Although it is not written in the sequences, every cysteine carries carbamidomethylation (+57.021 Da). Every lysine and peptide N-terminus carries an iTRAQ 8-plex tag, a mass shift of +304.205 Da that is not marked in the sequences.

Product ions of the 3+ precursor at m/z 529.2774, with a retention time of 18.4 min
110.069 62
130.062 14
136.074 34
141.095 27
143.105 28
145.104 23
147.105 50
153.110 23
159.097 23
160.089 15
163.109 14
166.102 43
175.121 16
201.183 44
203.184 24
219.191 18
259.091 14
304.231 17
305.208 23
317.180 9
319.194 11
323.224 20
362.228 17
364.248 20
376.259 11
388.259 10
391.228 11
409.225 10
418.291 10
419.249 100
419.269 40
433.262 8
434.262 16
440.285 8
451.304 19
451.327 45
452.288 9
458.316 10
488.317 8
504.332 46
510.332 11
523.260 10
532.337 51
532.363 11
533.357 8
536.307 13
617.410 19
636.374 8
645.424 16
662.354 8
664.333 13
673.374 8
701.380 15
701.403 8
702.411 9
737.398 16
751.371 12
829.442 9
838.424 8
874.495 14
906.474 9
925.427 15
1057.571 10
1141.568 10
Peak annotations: 175.12 -> y1 +R, 409.23 -> y3 +FS, 523.26 -> y4 +N, 751.37 -> y6 +DL, 925.43 -> y8 +SS, 419.25 -> b1 +N, 532.34 -> b2 +I
Top candidate: NIESSDLNFSR
Confidence: 99%
Mods: only the fixed ones
Elemental formula: C60[13C]7H108N19[15N]O24
Theoretical neutral mass: 1584.8051 Da
Error: +3.3 ppm
Intensity explained: 17%
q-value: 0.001

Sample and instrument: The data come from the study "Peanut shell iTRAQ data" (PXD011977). Material from Arachis hypogaea was analysed. Proteins were proteolysed with trypsin. The instrument used was TripleTOF 5600.